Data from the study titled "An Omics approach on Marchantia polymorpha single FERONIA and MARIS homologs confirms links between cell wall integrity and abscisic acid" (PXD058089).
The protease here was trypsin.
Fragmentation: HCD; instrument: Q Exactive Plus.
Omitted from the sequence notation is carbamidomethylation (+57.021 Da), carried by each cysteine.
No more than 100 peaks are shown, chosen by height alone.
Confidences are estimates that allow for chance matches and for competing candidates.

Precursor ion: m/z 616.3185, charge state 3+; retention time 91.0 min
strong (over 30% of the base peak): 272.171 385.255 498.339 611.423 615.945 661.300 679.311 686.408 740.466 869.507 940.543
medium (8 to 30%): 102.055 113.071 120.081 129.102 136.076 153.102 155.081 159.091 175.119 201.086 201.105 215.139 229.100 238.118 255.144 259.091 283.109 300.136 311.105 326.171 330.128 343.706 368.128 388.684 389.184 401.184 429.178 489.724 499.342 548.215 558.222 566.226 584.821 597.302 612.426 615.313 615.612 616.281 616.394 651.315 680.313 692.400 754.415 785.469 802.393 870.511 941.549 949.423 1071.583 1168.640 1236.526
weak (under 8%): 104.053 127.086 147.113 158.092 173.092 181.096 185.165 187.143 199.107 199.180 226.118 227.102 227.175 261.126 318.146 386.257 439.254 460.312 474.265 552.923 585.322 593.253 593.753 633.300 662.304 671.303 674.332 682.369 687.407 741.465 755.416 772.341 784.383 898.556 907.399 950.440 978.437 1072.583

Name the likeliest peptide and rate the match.
M(ox)YGPTIPMAEEILIPR, probability 0.99

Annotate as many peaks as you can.
102.06 is E immonium, 104.05 is M immonium, 127.09 is internal GP-CO, 136.08 is Y immonium, 155.08 is internal GP, 158.09 is y1-NH3, 173.09 is internal AE-CO, 175.12 is y1, 181.10 is internal PT-H2O, 187.14 is internal TI-CO, 199.11 is internal PT, 199.18 is internal IL-CO, 201.09 is internal AE, 201.11 is internal PM-CO, 215.14 is internal TI, 227.18 is internal IL, 229.10 is internal PM, 255.14 is y2-NH3, 259.09 is internal EE, 272.17 is y2, 283.11 is a2, 300.14 is internal PMA, 311.11 is b2, 318.15 is internal YGP, 330.13 is internal AEE, 368.13 is b3, 385.26 is y3, 386.26 is y3 isotope, 401.18 is b4-CH4SO, 429.18 is internal PMAE, 498.34 is y4, 499.34 is y4 isotope, 548.22 is b5-H2O, 558.22 is internal PMAEE, 566.23 is b5, 584.82 is y10 2+, 585.32 is y10 2+ isotope, 611.42 is y5, 612.43 is y5 isotope, 615.31 is b6-CH4SO, 651.32 is a6, 661.30 is b6-H2O, 662.30 is b6-H2O isotope, 671.30 is internal PMAEEI, 679.31 is b6, 680.31 is b6 isotope, 740.47 is y6, 741.47 is y6 isotope, 869.51 is y7, 870.51 is y7 isotope, 907.40 is b8, 940.54 is y8, 941.55 is y8 isotope, 950.44 is a9, 978.44 is b9, 1071.58 is y9, 1072.58 is y9 isotope, 1168.64 is y10, 1236.53 is b11
Looks chimeric with: WAM(ox)LGVAGM(ox)LVPEVLTK [z=3] - 147.11 is y1, 460.31 is y4, 674.33 is b6, 686.41 is y6, 785.47 is y7, 802.39 is b8, 898.56 is y8, 949.42 is b9